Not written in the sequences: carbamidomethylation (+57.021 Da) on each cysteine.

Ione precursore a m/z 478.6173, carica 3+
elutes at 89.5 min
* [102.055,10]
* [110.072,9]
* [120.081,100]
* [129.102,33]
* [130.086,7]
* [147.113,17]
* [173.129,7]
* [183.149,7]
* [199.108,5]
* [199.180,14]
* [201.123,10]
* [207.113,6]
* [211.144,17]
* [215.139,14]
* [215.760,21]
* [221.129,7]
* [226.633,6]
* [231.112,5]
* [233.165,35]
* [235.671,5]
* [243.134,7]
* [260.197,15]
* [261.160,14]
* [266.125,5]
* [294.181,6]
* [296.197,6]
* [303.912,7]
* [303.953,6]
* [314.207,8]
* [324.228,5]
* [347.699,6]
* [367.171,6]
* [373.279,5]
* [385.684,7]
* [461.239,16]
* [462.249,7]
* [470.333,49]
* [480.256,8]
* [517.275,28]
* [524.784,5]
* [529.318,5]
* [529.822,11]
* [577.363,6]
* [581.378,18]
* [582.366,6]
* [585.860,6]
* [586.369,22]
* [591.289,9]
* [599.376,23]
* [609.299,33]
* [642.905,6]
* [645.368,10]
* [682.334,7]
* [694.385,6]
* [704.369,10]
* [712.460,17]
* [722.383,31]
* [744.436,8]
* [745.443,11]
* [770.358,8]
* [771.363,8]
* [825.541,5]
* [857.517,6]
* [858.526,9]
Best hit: AGHTLELIEPLIK
Confidence in the match: near certain
PTMs: none; Error: +0.8 ppm; Explained intensity: 38%; Bonds covered: 10 of 12; From protein: Vitamin D3 receptor (Vdr, P48281); Residues: 298-310; Species: Mus musculus; Observed mass: 1432.830 Da
Peak labels: E immonium (102.055); H immonium (110.072); y1-H2O (129.102); y1-NH3 (130.086); y1 (147.113); y4++ (235.671); y2 (260.197); b3 (266.125); internal PLI (324.228); b4 (367.171); y3 (373.279); b5-H2O (462.249); y4 (470.333); b5 (480.256); b6-H2O (591.289); y5 (599.376); b6 (609.299); a7 (694.385); b7-H2O (704.369); y6 (712.460); b7 (722.383); y7 (825.541)
Likely interfering peptide: FLLTVLVKPSGTR/3 at m/z 477.63, with b2 (261.160); y5 (517.275); y6 (645.368); y7 (744.436); y8 (857.517)

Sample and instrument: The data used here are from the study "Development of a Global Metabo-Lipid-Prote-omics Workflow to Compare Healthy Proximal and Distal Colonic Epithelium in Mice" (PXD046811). Sample organism: Mus musculus. Conditions of this sample: genotype: wild type; health: healthy. Digestion of the proteins employed trypsin. Which instrument and fragmentation? Q Exactive HF-X and HCD.